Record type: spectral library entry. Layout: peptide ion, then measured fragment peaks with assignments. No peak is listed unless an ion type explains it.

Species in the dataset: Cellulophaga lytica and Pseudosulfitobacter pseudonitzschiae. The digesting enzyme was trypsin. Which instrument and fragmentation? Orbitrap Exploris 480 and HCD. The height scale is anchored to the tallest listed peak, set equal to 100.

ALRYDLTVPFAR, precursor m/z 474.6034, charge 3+
120.08 2 immonium F
136.08 2 immonium Y
157.13 1 a2
175.12 6 y1
217.13 4 PF-CO internal
229.13 2 y2-NH3
245.13 3 PF internal
245.64 29 y4²⁺
279.10 1 YD internal
310.16 1 b5²⁺
316.17 2 PFA internal
341.23 2 b3
376.20 2 y3-NH3
393.23 14 y3
408.22 3 b7-H2O²⁺
417.23 2 b7²⁺
472.26 1 y4-H2O
490.28 100 y4
548.28 2 LRYD internal
589.35 7 y5
619.32 17 b5
690.39 4 y6
732.41 12 b6
805.46 4 a7
815.44 35 b7-H2O
833.45 26 b7
904.53 7 a8
932.52 5 b8
Certainty: secure, 99%

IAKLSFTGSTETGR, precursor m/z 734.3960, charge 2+
120.08 5 immonium F
175.12 5 y1
185.13 5 b2
200.14 13 AK internal
313.22 12 b3
333.19 4 y3
408.30 10 b4-H2O
426.31 27 b4
513.34 8 b5
563.28 4 y5
642.33 43 y12²⁺
650.31 5 y6
660.41 5 b6
677.85 20 y13²⁺
707.33 24 y7
725.39 12 precursor-H2O²⁺
808.38 29 y8
955.45 34 y9
1024.48 7 y10-H2O
1042.48 100 y10
1155.57 55 y11
Certainty: secure, 99%